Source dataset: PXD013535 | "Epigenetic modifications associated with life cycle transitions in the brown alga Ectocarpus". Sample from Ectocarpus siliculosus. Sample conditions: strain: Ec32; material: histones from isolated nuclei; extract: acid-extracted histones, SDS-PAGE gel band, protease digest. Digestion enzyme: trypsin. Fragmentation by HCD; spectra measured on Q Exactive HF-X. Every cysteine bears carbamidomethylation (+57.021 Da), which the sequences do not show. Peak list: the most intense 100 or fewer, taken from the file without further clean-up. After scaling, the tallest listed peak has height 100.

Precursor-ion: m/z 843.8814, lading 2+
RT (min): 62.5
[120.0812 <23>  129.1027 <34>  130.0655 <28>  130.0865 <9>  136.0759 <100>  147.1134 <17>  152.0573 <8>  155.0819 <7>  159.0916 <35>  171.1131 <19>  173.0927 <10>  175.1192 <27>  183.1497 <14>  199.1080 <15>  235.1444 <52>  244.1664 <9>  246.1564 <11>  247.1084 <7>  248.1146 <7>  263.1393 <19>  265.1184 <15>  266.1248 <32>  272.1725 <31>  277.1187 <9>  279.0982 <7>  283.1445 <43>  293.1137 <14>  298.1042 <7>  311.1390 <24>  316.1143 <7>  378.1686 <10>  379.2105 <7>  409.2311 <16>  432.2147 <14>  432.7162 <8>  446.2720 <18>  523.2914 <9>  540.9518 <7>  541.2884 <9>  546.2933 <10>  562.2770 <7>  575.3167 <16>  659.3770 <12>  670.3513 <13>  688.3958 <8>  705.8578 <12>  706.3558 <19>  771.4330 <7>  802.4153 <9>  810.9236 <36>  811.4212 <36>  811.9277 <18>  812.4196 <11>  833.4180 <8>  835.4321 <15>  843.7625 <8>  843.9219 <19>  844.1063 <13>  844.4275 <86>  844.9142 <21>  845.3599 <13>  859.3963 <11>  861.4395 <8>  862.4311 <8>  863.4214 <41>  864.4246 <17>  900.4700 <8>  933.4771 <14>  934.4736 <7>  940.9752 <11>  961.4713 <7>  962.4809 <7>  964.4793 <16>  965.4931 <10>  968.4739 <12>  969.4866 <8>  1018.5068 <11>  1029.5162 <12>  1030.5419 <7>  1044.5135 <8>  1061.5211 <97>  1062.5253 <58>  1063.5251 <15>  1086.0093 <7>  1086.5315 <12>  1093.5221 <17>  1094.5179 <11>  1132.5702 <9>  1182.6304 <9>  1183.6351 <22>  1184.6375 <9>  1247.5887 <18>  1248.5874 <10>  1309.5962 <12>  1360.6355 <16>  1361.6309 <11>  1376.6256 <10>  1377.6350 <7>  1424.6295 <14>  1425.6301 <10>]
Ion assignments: 175.12 [y1], 246.16 [y2], 446.27 [y4], 575.32 [y5], 688.40 [y6], 835.43 [y7], 964.48 [y8], 1093.52 [y9], 1309.60 [y11], 1424.63 [y12], 263.14 [b2], 378.17 [b3], 771.43 [y7-64], 1029.52 [y9-64], 235.14 [a2], 136.08 [immonium Y], 1094.52 [y9 iso1], 1425.63 [y12 iso1]
Putative peptide: VYDSEEEM(+15.99)LESLAR, very strong, 99%
Precursor error: +1.7 ppm
Explained intensity: 22%
Cleavages seen: 10 of 13
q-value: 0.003
Protein match: dihydroxy-acid dehydratase (DAD, D7FUG8)
Location: 65-78
Species: Ectocarpus siliculosus
Order not fixed by the main ion series: V1-Y2, S4-E5, S11-L12